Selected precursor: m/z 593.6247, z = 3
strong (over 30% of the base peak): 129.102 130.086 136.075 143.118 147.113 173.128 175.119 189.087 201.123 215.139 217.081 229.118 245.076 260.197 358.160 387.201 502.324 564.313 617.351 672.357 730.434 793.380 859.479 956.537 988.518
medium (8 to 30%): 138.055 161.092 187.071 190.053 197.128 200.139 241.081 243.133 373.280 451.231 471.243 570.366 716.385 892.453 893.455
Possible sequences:
  STGESISEEEIDELLK	99%
Formula: C74H123N17O33 | Mass error: +3.0 ppm | Backbone bonds with an ion: 9 of 15 | Organism: Danio rerio | Neutral mass: 1777.852 Da | Order taken from the database: S1-T2, G3-E8
Marked peaks: {"129.102": "y1-H2O", "130.086": "y1-NH3", "147.113": "y1", "161.092": "a2", "189.087": "b2", "260.197": "y2", "358.160": "int(EID)", "373.280": "y3", "471.243": "int(IDEL)", "502.324": "y4", "617.351": "y5", "730.434": "y6", "859.479": "y7", "988.518": "y8"}

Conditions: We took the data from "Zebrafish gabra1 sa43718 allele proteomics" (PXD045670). In terms of species, the sample is from Danio rerio. Sample conditions: material: whole brain homogenate. The protease here was trypsin. For these measurements the instrument was Q Exactive.